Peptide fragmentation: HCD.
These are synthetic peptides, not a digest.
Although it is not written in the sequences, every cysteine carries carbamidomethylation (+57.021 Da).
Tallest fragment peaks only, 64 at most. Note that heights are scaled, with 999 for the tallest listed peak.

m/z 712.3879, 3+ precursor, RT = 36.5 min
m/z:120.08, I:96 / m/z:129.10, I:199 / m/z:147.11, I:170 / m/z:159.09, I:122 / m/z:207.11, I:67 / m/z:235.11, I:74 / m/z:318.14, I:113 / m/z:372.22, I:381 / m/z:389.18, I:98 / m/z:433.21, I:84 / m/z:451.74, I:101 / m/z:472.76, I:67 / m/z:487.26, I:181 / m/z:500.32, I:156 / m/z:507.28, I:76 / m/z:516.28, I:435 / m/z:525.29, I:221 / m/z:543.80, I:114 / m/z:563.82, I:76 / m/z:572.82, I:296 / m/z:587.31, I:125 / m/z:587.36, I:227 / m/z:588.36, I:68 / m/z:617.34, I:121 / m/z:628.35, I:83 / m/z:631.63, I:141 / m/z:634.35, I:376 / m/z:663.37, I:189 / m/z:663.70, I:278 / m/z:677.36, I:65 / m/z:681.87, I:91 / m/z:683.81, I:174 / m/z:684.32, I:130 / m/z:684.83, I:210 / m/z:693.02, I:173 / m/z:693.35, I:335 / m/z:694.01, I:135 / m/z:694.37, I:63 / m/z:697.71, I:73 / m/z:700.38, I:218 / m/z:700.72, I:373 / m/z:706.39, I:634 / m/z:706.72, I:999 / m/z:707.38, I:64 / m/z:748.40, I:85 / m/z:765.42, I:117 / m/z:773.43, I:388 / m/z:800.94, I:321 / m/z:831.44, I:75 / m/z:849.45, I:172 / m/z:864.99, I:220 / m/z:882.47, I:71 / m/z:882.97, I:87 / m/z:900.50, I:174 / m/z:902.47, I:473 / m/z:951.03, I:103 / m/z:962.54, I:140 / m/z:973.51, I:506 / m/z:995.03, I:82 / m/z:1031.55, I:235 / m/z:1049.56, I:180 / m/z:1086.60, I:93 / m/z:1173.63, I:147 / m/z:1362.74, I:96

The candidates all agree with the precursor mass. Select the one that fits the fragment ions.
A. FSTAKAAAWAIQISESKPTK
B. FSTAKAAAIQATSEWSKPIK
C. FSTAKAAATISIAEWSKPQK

Which one? C, FSTAKAAATISIAEWSKPQK. b and y ion matches: 10 for A, 10 for B and 29 for C.

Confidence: high, 99%
What each peak is: 706.72 (precursor-NH3^3), 706.39 (precursor-H2O^3), 973.51 (y8), 902.47 (y7), 516.28 (b11-H2O^2), 773.43 (y6), 372.22 (y3), 634.35 (y18^3), 800.94 (y15^2), 572.82 (b12-H2O^2), 663.70 (y19^3 isotope), 1031.55 (b11-H2O), 525.29 (b11^2), 864.99 (y16^2), 129.10 (y1-H2O), 663.37 (y19^3), 487.26 (y8^2), 1049.56 (b11), 900.50 (y17^2), 849.45 (b9), 147.11 (y1), 500.32 (y4), 1173.63 (y10), 962.54 (b10), 587.31 (y10^2), 159.09 (imm(W)), 617.34 (b13^2), 765.42 (y14^2), 543.80 (y9^2), 318.14 (b3-H2O), 951.03 (y18^2), 451.74 (y7^2), 389.18 (b4-H2O), 120.08 (imm(F)), 1362.74 (b14), 1086.60 (y9), 681.87 (b14^2), 882.97 (b17^2 isotope), 748.40 (b8), 995.03 (b19^2), 831.44 (b9-H2O), 235.11 (b2), 882.47 (b17^2), 472.76 (b10-H2O^2), 207.11 (a2), 677.36 (b7)